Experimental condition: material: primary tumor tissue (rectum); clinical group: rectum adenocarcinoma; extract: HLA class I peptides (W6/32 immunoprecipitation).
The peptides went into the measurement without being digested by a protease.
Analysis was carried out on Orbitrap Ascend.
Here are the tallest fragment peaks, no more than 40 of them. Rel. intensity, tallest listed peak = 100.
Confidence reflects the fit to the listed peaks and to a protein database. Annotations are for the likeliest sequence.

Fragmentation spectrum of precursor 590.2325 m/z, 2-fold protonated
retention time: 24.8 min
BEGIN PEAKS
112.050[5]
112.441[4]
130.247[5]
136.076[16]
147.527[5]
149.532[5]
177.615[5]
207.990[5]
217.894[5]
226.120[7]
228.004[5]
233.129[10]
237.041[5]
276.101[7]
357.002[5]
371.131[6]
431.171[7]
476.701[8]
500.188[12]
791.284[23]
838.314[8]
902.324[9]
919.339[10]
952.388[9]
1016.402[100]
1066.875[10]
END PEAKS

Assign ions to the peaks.
431.17 is y3 +HQM(ox), 791.28 is y6 +DNM, 919.34 is y7 +Q, 1016.40 is y8 +P, 276.10 is y2-H2O, 902.32 is y7-NH3, 952.39 is y8-CH4SO, 500.19 is y8-NH3++, 233.13 is a2, 226.12 is internal PQ, 136.08 is imm(Y)

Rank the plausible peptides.
YPQDNMHQM(ox), probability 95%

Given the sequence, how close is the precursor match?
The calculated m/z comes out at 590.2315, for an error of +1.7 ppm.

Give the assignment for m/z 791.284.
m/z 791.284 corresponds to y6, i.e. the last 6 residues (DNMHQM), charge 1+.

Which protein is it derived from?
SWI/SNF-related matrix-associated actin-dependent regulator of chromatin subfamily A member 4 (SMARCA4, P51532), residues 64 to 72.

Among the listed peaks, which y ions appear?
y3, y6, y7 and y8.